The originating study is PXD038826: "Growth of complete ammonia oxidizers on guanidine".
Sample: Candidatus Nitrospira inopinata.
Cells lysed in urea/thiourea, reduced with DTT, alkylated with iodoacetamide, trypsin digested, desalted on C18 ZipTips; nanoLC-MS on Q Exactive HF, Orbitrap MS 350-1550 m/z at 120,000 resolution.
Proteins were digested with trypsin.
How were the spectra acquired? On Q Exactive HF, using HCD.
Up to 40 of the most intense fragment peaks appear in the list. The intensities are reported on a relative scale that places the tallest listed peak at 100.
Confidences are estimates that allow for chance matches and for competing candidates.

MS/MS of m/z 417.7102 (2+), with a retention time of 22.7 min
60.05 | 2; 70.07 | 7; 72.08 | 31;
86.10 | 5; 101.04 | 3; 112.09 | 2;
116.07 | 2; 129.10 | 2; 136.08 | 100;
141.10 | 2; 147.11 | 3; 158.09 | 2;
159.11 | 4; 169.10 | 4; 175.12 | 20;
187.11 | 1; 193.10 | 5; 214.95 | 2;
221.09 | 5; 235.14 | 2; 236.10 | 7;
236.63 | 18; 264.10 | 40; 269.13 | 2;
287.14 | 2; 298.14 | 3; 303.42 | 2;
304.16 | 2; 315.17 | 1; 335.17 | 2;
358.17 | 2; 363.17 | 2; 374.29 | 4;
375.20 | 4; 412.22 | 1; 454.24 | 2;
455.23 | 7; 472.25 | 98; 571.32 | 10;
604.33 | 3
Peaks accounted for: {"175.12": "y1", "304.16": "y2", "375.20": "y3", "472.25": "y4", "236.63": "y4++", "571.32": "y5", "101.04": "b1", "264.10": "b2", "363.17": "b3", "158.09": "y1-NH3", "287.14": "y2-NH3", "358.17": "y3-NH3", "454.24": "y4-H2O", "455.23": "y4-NH3", "236.10": "a2", "335.17": "a3", "141.10": "internal PA-CO", "169.10": "internal PA", "298.14": "internal PAE", "70.07": "P immonium", "72.08": "V immonium", "112.09": "R-NH3 immonium", "136.08": "Y immonium"}
Sequences that fit: {"(+43.01)-GYVPAER": "90%"}
Calculated monoisotopic mass: 833.4032 Da
Mass error: +3.2 ppm
Explained intensity: 89%
Protein match: DNA-directed RNA polymerase subunit alpha (rpoA, A0A0S4KU95)
Organism: Candidatus Nitrospira
Observed mass: 833.406 Da